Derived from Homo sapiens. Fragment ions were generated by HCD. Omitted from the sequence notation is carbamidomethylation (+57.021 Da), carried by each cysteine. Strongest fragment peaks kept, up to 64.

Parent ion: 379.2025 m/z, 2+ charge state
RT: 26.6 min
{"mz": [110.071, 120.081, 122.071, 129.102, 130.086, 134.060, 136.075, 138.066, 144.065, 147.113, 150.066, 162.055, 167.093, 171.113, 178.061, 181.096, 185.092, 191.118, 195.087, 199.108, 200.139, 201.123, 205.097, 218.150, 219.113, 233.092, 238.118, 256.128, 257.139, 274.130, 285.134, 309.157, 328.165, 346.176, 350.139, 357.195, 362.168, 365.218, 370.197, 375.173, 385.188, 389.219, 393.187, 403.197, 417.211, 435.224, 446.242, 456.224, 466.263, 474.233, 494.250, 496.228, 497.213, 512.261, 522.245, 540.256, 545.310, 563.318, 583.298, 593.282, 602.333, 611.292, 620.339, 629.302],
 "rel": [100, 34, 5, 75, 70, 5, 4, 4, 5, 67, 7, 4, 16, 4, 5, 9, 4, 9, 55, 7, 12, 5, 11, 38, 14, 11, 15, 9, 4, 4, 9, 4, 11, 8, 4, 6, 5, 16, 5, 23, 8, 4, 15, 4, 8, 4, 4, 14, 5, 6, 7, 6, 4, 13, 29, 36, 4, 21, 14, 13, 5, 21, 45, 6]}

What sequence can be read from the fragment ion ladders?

The precursor is at m/z 379.2025, its charge is 2+, and its neutral mass is 756.390 Da.

y series, reading in from the C-terminus, initial value water plus a proton (19.018):
y1 147.113: +128.095 = K
y2 218.150: +71.037 = A
y3 365.218: +147.068 = F
y4 466.263: +101.045 = T
y5 563.318: +97.055 = P
y6 620.339: +57.021 = G
What is left from the last y ion to MH+: 137.06 = H

The b series goes from the N-terminus, and its starting value is a proton (1.007):
b2 195.087: +194.080 = possibly G + H (order not shown)
b4 393.187: +198.100 = possibly P + T (order not shown)
b5 540.256: +147.069 = F
b6 611.292: +71.036 = A
Subtract the last b ion from the whole peptide (MH+, less water): 128.10 = K

Matched to HGPTFAK, 756.392 Da calc.

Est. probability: 99%
Matched peaks: y1 at 147.113 | y2 at 218.150 | y3 at 365.218 | y4 at 466.263 | y5 at 563.318 | y6 at 620.339 | b2 at 195.087 | b4 at 393.187 | b5 at 540.256 | b6 at 611.292 | y1-18 at 129.102 | y1-17 at 130.086 | y2-18 at 200.139 | y2-17 at 201.123 | y5-18 at 545.310 | y6-18 at 602.333 | b3-18 at 274.130 | b4-18 at 375.173 | b5-18 at 522.245 | b6-18 at 593.282 | a2 at 167.093 | a5 at 512.261 | a6 at 583.298 | p-18^2 at 370.197 | internal-PT-28 at 171.113 | internal-PT-18 at 181.096 | internal-FA-28 at 191.118 | internal-PT at 199.108 | internal-FA at 219.113 | internal-GPT-18 at 238.118 | internal-GPT at 256.128 | internal-PTF-18 at 328.165 | internal-PTF at 346.176 | internal-GPTF at 403.197 | internal-PTFA at 417.211 | imm H at 110.071 | imm F at 120.081